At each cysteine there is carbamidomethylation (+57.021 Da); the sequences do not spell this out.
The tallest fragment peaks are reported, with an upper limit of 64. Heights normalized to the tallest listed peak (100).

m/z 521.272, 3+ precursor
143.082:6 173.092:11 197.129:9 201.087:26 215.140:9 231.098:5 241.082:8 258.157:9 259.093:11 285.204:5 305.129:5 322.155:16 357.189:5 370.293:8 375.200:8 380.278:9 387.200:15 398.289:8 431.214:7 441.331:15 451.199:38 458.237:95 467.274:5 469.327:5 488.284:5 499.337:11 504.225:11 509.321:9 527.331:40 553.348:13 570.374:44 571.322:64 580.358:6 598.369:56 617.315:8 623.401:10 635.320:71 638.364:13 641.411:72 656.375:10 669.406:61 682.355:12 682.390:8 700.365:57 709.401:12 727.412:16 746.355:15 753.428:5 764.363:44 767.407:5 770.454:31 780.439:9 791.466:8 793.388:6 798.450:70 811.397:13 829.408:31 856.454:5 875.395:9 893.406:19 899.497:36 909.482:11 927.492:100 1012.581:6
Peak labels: [(143.082, "internal AA"), (173.092, "internal EA-CO"), (201.087, "internal EA"), (231.098, "internal EE-CO"), (241.082, "internal EE-H2O"), (258.157, "y2-CH4SO"), (259.093, "internal EE"), (285.204, "b2"), (305.129, "y2-NH3"), (322.155, "y2"), (357.189, "internal AER"), (370.293, "a3"), (380.278, "b3-H2O"), (387.200, "y3-CH4SO"), (398.289, "b3"), (451.199, "y3"), (458.237, "y4-CH4SO"), (499.337, "a4"), (504.225, "y4-H2O"), (509.321, "b4-H2O"), (527.331, "b4"), (570.374, "a5"), (571.322, "y5-CH4SO"), (580.358, "b5-H2O"), (598.369, "b5"), (617.315, "y5-H2O"), (635.320, "y5"), (641.411, "a6"), (669.406, "b6"), (700.365, "y6-CH4SO"), (746.355, "y6-H2O"), (764.363, "y6"), (770.454, "a7"), (780.439, "b7-H2O"), (798.450, "b7"), (829.408, "y7-CH4SO"), (875.395, "y7-H2O"), (893.406, "y7"), (899.497, "a8"), (909.482, "b8-H2O"), (927.492, "b8")]
Likeliest peptide: RKIEAAEEIAERM[+15.9949]
Probability: 99%
Lower-ranked matches: nothing close
PTMs: oxidation on M13; Intensity explained: 85%; Protein: Mitochondrial prohibitin complex protein 1 (phb-1, Q9BKU4); Protein positions: 242-254; Taxon: Caenorhabditis elegans; Neutral mass: 1560.794 Da; Termini: one end was not made by the enzyme

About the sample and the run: Derived from Caenorhabditis elegans. Protease: chymotrypsin.